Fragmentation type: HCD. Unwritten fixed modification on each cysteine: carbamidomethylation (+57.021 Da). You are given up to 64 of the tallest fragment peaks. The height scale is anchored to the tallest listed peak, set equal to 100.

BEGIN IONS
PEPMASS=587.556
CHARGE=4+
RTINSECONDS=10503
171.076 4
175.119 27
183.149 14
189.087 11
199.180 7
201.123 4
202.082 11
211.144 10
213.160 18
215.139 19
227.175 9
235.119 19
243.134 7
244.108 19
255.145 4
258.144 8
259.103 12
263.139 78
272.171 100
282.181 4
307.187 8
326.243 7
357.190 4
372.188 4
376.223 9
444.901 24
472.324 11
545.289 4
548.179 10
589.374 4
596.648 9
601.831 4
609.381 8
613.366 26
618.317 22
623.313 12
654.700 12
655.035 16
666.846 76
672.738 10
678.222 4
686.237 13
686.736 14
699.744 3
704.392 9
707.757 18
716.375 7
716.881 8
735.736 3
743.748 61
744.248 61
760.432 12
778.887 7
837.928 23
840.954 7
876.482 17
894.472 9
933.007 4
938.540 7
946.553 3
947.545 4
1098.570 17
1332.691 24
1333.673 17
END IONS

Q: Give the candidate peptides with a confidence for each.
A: STNSGLIGWVPHCDTLHALIR (very high, 99%)

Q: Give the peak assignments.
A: 171.076 = b2-H2O; 175.119 = y1; 189.087 = b2; 258.144 = internal SGL; 259.103 = internal NSG; 357.190 = internal IGW; 372.188 = internal NSGL; 444.901 = y11 3+; 472.324 = y4; 596.648 = y15 3+; 609.381 = y5; 618.317 = y10 2+; 666.846 = y11 2+; 716.375 = y12 2+; 716.881 = y12 2+ iso1; 837.928 = y14 2+; 894.472 = y15 2+; 938.540 = y8; 1098.570 = y9; 1332.691 = y11

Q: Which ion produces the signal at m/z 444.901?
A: m/z 444.901 is labelled y11 3+, which refers to the last 11 residues (PHCDTLHALIR), charge 3+.